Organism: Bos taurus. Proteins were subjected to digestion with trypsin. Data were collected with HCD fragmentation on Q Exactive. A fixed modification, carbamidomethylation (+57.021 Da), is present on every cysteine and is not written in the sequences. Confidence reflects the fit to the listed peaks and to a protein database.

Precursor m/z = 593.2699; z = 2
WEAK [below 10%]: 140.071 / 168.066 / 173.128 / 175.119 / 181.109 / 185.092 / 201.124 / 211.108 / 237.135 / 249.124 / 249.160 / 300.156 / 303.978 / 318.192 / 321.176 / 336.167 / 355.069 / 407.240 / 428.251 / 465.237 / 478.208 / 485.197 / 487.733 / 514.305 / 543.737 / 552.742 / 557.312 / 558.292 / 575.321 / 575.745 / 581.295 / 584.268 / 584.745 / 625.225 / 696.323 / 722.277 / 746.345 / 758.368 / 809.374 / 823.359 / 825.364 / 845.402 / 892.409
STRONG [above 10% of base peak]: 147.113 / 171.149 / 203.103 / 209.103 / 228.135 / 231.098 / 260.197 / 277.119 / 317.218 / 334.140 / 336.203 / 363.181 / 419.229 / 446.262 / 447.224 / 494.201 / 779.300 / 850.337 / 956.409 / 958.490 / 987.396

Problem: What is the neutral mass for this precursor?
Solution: It comes to 1184.525 Da, via (m/z − 1.00728) × 2.

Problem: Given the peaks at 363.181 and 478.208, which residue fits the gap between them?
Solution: Observed difference: 115.027. Matching residue: aspartate (D). Residue mass: 115.027.

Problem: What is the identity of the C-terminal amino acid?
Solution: Residue: arginine (R).

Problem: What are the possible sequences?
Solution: VVHAGEDDMGR [very strong]

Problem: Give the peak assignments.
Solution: 171.149 a2+, 175.119 y1+, 318.192 b3-H2O+, 336.203 b3+, 363.181 y3+, 407.240 b4+, 478.208 y4+, 485.197 y9-H2O++, 494.201 y9++, 543.737 y10++, 584.268 prec-H2O++, 722.277 y6+, 779.300 y7+, 823.359 b8+, 850.337 y8+, 987.396 y9+

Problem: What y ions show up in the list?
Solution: y1, y3, y4, y6, y7, y8, y9 and y10.

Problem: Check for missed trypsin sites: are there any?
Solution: No missed cleavages.

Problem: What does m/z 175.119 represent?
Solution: The peak at m/z 175.119 is the ion y1+, which here means the last residue (R), charge 1+.

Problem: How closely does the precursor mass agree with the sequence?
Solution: We calculate m/z 593.2695, so the error is +0.7 ppm.